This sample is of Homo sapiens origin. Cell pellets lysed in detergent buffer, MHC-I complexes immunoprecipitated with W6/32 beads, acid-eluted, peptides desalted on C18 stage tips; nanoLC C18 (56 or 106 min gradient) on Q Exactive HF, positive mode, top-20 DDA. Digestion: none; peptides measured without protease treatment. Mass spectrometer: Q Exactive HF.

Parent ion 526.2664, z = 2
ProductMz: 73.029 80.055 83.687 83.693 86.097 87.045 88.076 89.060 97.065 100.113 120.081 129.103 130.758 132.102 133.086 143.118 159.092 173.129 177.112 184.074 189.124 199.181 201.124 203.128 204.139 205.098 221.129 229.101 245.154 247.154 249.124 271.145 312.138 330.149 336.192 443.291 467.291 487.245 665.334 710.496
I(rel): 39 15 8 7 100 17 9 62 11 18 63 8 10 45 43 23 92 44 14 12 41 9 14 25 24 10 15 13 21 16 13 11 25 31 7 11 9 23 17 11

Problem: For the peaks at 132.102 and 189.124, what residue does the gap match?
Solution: It works out to 57.022, which fits glycine (G) (residue mass 57.021).

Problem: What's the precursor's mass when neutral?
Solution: First m/z − 1.00728, then × 2: 1050.518 Da.

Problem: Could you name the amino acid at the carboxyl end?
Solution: L/I, that is, leucine or isoleucine.

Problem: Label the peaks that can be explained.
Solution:
- y1, 132.102
- y2, 189.124
- y3, 336.192
- y6, 665.334
- b2, 201.124
- a2, 173.129
- int FG, 205.098
- int TF-28, 221.129
- int PM, 229.101
- int TF, 249.124
- int PMT-18, 312.138
- int PMT, 330.149
- imm(L/I), 86.097
- imm(F), 120.081
- imm(W), 159.092

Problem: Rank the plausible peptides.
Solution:
- SLWPMTFGL, 0.99

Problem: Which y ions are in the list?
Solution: y1, y2, y3 and y6.

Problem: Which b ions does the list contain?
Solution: b2.

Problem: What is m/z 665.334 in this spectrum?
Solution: The ion y6 accounts for m/z 665.334: the last 6 residues (PMTFGL), charge 1+.